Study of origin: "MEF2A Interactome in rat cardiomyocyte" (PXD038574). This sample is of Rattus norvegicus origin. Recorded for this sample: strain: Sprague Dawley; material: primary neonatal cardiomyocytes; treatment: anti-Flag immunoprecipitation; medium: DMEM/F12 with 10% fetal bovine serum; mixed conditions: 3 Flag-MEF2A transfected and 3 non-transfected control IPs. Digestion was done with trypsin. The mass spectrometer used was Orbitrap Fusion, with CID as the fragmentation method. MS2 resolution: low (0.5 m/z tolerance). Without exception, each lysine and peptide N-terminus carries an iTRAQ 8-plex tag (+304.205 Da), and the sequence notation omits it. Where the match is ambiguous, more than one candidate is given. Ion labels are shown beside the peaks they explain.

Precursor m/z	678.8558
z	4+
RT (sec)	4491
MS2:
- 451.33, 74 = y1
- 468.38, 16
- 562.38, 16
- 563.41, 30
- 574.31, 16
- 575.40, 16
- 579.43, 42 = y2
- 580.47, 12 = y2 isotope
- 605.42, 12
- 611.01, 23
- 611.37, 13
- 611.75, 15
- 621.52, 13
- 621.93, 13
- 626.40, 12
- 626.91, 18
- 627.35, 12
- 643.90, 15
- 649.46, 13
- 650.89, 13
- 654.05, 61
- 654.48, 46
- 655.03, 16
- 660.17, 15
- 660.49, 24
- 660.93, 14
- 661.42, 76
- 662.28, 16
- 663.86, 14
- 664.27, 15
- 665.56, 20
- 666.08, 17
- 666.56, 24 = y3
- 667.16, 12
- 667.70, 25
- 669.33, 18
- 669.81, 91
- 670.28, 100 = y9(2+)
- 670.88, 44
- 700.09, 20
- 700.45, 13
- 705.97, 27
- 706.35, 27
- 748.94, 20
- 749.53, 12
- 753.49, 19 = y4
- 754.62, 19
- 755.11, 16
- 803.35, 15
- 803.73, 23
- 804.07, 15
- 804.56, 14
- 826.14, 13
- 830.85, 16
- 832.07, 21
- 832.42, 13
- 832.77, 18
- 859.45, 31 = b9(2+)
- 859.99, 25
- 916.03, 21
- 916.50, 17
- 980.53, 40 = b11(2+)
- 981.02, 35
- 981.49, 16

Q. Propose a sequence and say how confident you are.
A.
1. QKYEESQSELESSQK (prob. 99%)